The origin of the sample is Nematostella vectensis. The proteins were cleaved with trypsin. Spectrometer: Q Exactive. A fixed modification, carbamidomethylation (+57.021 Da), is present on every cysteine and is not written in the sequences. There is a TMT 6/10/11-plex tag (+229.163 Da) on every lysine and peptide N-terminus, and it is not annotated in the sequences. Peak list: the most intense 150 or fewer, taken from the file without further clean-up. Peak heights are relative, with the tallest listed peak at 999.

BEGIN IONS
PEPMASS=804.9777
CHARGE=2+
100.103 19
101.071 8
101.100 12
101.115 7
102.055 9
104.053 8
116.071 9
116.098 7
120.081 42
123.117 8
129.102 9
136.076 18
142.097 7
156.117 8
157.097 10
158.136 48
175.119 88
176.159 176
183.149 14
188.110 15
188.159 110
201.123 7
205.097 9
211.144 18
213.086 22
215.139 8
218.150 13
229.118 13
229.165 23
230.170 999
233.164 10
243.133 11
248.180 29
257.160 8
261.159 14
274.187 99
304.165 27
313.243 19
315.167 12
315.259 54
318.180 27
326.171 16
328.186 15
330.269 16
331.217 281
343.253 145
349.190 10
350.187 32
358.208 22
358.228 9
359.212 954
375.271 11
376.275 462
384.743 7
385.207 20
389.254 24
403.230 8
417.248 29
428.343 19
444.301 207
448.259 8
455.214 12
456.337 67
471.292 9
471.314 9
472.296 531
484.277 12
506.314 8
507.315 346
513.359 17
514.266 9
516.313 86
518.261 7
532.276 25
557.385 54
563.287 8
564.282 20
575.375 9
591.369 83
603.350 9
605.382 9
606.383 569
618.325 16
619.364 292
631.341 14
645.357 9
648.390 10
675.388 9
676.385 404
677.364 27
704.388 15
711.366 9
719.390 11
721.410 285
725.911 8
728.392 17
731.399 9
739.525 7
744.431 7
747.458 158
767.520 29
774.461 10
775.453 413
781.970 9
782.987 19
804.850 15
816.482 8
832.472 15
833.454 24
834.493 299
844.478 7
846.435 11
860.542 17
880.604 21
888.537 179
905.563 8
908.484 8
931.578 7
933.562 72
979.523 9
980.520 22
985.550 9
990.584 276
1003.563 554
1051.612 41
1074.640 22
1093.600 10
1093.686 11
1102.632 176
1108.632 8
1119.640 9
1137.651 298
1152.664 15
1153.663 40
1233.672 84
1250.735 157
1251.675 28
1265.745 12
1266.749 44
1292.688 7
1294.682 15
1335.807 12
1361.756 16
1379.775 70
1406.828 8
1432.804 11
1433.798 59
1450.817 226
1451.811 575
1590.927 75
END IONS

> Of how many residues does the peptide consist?
10 residues long.

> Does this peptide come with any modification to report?
No.

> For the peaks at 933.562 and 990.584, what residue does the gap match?
They sit 57.022 apart, and that matches glycine (G) (residue mass 57.021).

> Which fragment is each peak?
102.055 (E immonium); 104.053 (M immonium); 120.081 (F immonium); 129.102 (GV-28 internal); 157.097 (GV internal); 201.123 (ID-28 internal); 205.097 (FG internal); 229.118 (ID internal); 230.170 (cleaved tag); 233.164 (IF-28 internal); 261.159 (IF internal); 304.165 (FGV internal); 318.180 (IFG internal); 328.186 (VID internal); 331.217 (a1); 359.212 (b1); 376.275 (y1); 385.207 (GVID internal); 417.248 (IFGV internal); 444.301 (a2); 472.296 (b2); 507.315 (y2); 591.369 (a3); 606.383 (y3); 619.364 (b3); 648.390 (a4); 676.385 (b4); 704.388 (y4-17); 721.410 (y4); 747.458 (a5); 775.453 (b5); 816.482 (y5-18); 834.493 (y5); 860.542 (a6); 888.537 (b6); 933.562 (y6); 985.550 (b7-18); 990.584 (y7); 1003.563 (b7); 1074.640 (a8); 1102.632 (b8); 1119.640 (y8-18); 1137.651 (y8); 1233.672 (b9); 1250.735 (y9)

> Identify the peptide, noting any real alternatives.
EIFGVIDVMK (firm, 99%)

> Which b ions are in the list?
b1, b2, b3, b4, b5, b6, b7, b8 and b9.

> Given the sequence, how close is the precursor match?
Error in ppm: +2.9 (calculated m/z 804.9754).

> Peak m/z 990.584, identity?
The peak at m/z 990.584 is the ion y7, which here means the last 7 residues (GVIDVMK), charge 1+.

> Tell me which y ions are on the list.
y1, y2, y3, y4, y5, y6, y7, y8 and y9.